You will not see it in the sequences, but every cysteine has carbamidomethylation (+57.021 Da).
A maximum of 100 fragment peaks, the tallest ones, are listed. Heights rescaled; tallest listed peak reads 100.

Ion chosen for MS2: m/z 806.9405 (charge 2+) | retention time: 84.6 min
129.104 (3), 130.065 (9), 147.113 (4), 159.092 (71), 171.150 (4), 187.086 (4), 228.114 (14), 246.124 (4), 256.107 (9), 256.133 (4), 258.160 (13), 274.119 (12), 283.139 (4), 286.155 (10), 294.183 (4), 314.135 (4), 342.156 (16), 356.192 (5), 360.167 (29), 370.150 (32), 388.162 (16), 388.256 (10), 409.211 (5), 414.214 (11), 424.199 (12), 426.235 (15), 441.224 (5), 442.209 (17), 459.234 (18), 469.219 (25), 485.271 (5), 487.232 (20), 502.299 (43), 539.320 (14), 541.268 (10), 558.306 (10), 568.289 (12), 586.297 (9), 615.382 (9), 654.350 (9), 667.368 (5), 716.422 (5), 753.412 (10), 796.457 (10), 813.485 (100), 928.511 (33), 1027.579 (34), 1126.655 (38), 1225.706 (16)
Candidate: GGSWVVVDPTINLQK [99%]
Modified residues: none
Theoretical neutral mass: 1611.8621 Da
Measured neutral mass: 1611.866 Da
Order not fixed by the main ion series: G1-W4, P9-T10, L13-Q14
Interpreted peaks: {"129.104": "y_1-H2O", "147.113": "y_1", "159.092": "Imm-W", "246.124": "int SW-CO", "256.107": "int SW-H2O", "258.160": "int WV-CO", "274.119": "int SW", "286.155": "int WV", "314.135": "int DPT", "356.192": "int NLQ", "360.167": "a_4", "370.150": "b_4-H2O", "388.162": "b_4", "388.256": "y_3", "426.235": "int PTIN", "459.234": "a_5", "469.219": "b_5-H2O", "485.271": "y_4-NH3", "487.232": "b_5", "502.299": "y_4", "539.320": "int PTINL", "558.306": "a_6", "568.289": "b_6-H2O", "586.297": "b_6", "615.382": "y_5", "796.457": "y_7-NH3", "813.485": "y_7", "928.511": "y_8", "1027.579": "y_9", "1126.655": "y_10", "1225.706": "y_11"}

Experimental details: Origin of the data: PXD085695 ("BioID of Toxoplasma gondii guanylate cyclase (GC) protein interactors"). Derived from Toxoplasma gondii RH. Experimental condition: strain: RH; material: tachyzoites (purified from human foreskin fibroblasts); treatment: biotin 160 µM; time: 18 h; medium: D10 medium on human foreskin fibroblasts; extract: streptavidin pull-down of biotinylated proteins, on-bead trypsin digest. Enzymatic digestion was performed using trypsin. Measurements were performed with Q Exactive as the instrument.